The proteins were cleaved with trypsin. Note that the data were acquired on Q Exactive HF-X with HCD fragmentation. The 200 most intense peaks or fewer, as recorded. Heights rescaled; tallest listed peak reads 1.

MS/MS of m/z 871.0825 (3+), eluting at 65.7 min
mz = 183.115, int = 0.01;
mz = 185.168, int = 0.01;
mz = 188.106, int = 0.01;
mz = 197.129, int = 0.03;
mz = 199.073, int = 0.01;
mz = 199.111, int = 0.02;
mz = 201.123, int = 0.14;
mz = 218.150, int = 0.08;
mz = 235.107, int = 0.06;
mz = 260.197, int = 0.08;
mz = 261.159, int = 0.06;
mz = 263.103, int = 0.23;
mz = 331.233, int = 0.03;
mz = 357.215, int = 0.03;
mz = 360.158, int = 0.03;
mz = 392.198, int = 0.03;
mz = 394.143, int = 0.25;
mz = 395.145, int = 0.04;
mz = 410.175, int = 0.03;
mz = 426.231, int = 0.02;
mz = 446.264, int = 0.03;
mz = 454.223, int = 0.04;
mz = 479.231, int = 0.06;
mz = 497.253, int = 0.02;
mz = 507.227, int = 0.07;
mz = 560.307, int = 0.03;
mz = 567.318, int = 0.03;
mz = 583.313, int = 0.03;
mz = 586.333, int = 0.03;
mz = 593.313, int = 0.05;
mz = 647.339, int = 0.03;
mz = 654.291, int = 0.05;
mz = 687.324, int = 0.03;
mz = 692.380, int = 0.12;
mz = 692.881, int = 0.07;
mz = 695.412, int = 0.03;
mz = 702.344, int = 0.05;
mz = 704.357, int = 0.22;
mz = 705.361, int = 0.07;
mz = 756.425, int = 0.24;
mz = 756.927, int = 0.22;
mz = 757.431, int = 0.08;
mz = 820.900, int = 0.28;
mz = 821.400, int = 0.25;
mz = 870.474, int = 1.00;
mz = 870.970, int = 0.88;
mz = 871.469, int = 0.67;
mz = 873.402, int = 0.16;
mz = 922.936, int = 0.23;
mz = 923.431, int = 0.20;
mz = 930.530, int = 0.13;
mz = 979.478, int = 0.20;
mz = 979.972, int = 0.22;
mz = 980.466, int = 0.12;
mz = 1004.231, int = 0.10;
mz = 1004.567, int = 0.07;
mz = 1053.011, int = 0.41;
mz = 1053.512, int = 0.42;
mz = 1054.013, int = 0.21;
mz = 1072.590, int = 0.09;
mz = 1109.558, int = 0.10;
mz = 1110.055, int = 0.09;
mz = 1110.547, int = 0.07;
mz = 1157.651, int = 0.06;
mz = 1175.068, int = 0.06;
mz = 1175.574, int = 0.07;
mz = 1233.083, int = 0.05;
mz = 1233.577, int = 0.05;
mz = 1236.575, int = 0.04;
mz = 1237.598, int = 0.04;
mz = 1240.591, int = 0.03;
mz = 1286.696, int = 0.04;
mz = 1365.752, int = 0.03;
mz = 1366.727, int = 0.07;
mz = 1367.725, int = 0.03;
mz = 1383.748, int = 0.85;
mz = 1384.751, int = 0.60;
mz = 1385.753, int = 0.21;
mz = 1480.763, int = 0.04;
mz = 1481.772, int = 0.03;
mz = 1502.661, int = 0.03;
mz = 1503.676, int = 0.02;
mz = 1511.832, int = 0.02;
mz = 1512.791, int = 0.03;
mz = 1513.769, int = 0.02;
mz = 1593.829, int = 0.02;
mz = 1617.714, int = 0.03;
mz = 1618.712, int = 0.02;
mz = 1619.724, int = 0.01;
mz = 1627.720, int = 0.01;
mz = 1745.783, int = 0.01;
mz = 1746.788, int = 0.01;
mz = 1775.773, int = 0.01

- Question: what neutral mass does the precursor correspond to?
  First m/z − 1.00728, then × 3: 2610.226 Da.

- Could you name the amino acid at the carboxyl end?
  The residue is lysine (K).

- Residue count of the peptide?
  Residues: 21.

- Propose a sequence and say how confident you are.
  FDMIFIVKDEHNEERDMMLAK
Confidence in the match: confident, 99%
Next best: none found

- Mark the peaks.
  1053.512 y17 2+ 13C | 1053.011 y17 2+ | 394.143 b3 | 263.103 b2 | 922.936 y15 2+ | 979.972 y16 2+ 13C | 1054.013 y17 2+ 13C2 | 979.478 y16 2+ | 923.431 y15 2+ 13C | 873.402 y14 2+ | 201.123 y2-NH3 | 980.466 y16 2+ 13C2 | 1109.558 b9 | 218.150 y2 | 507.227 b4 | 1175.574 y19 2+ 13C | 261.159 internal-IF | 479.231 a4 | 235.107 a2 | 1175.068 y19 2+ | 593.313 y5 | 1233.083 b20 2+ | 1233.577 b20 2+ 13C | 654.291 b5 | 395.145 b3 13C | 1236.575 y10 | 1502.661 y12 | 331.233 y3 | 360.158 internal-DMI | 687.324 y11 2+ | 1617.714 y13 | 392.198 internal-MIF | 1618.712 y13 13C | 1503.676 y12 13C | 497.253 y8 2+ | 1619.724 y13 13C2 | 1746.788 y14 13C | 1745.783 y14

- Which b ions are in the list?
  b2, b3, b4, b5, b9 and b20.